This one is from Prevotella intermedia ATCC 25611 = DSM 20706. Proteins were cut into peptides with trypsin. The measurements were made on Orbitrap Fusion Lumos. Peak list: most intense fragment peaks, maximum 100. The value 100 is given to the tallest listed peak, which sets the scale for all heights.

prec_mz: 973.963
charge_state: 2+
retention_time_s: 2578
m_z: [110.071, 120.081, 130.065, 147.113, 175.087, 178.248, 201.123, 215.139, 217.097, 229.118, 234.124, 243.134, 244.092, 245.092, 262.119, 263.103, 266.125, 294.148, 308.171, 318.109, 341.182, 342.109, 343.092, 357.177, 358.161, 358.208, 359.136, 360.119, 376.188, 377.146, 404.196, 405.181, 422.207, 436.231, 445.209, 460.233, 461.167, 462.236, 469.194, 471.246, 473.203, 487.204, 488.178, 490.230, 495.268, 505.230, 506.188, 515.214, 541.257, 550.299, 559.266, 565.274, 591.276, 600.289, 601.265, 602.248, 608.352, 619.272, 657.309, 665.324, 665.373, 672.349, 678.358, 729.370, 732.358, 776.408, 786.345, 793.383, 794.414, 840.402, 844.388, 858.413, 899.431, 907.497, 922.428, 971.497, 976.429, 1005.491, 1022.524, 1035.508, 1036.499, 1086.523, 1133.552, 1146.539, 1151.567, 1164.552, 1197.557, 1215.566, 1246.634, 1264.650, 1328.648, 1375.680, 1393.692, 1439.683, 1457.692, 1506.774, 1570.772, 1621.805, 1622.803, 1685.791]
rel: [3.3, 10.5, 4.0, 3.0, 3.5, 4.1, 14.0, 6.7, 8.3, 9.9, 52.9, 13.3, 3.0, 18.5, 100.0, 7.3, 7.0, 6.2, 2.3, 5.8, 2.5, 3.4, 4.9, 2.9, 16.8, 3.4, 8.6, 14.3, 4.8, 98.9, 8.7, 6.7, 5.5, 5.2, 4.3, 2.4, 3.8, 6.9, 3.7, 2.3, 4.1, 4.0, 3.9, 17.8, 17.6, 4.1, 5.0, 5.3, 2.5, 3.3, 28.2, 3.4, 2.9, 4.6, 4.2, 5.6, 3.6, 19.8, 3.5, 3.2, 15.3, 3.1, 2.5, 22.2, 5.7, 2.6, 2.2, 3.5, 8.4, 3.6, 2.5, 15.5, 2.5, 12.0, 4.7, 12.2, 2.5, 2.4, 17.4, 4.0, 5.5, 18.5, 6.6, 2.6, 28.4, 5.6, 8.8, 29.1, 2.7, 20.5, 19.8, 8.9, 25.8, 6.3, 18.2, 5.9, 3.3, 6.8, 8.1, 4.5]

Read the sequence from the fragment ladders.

Precursor (2+) at m/z 973.963: neutral mass 1945.911 Da.

y ions in order from the C-terminus, measured from water plus a proton (19.018):
y1 147.113: +128.095 = K
y2 294.148: +147.035 = M(+15.99)
y3 422.207: +128.059 = Q
y4 559.266: +137.059 = H
y5 672.349: +113.083 = L/I
y6 729.370: +57.021 = G
y7 858.413: +129.043 = E
y8 971.497: +113.084 = L/I
y9 1086.523: +115.026 = D
y10 1215.566: +129.043 = E
y11 1328.648: +113.082 = L/I
y12 1457.692: +129.044 = E
y13 1570.772: +113.080 = L/I
y14 1685.791: +115.019 = D
Interval from the last y ion to the full peptide (MH+): 261.13 = perhaps F + N (order unknown)

b series read N-terminus first; origin at a proton (1.007):
b2 262.119: +261.112 = perhaps F + N (order unknown)
b3 377.146: +115.027 = D
b4 490.230: +113.084 = L/I
b5 619.272: +129.042 = E
b6 732.358: +113.086 = L/I
b8 976.429: +244.071 = perhaps D + E, or M(+15.99) + P (order unknown)

Partial sequence: [261.112]DLELEDLEGLHQM(+15.99)K. Leu and Ile weigh the same, so both are written L.

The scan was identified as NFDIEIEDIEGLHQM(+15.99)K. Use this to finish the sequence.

261.112: NF, 261.111 by calculation
Its calculated mass is 1945.909 Da, and the precursor gives 1945.911.

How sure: high
Marked peaks: {"110.07": "imm. H", "120.08": "imm. F", "147.11": "y1", "201.12": "int DI-CO", "215.14": "int IE-CO", "229.12": "int DI", "234.12": "a2", "243.13": "int IE", "245.09": "b2-NH3", "262.12": "b2", "263.10": "int FD", "266.13": "int HQ", "294.15": "y2", "308.17": "int GLH", "358.16": "int DIE", "358.21": "y3-CH4SO", "359.14": "b3-H2O", "360.12": "b3-NH3", "376.19": "int FDI", "377.15": "b3", "404.20": "y3-H2O", "405.18": "y3-NH3", "422.21": "y3", "436.23": "int GLHQ", "462.24": "a4", "471.25": "int DIEI", "473.20": "b4-NH3", "487.20": "int EIED", "490.23": "b4", "495.27": "y4-CH4SO", "505.23": "int FDIE", "541.26": "y4-H2O", "559.27": "y4", "591.28": "a5", "601.27": "b5-H2O", "602.25": "b5-NH3", "608.35": "y5-CH4SO", "619.27": "b5", "665.37": "y6-CH4SO", "672.35": "y5", "729.37": "y6", "732.36": "b6", "794.41": "y7-CH4SO", "840.40": "y7-H2O", "858.41": "y7", "907.50": "y8-CH4SO", "971.50": "y8", "976.43": "b8", "1022.52": "y9-CH4SO", "1086.52": "y9", "1151.57": "y10-CH4SO", "1197.56": "y10-H2O", "1215.57": "y10", "1264.65": "y11-CH4SO", "1328.65": "y11", "1393.69": "y12-CH4SO", "1439.68": "y12-H2O", "1457.69": "y12", "1506.77": "y13-CH4SO", "1570.77": "y13", "1621.81": "y14-CH4SO", "1622.80": "y14-CH4SO isotope", "1685.79": "y14"}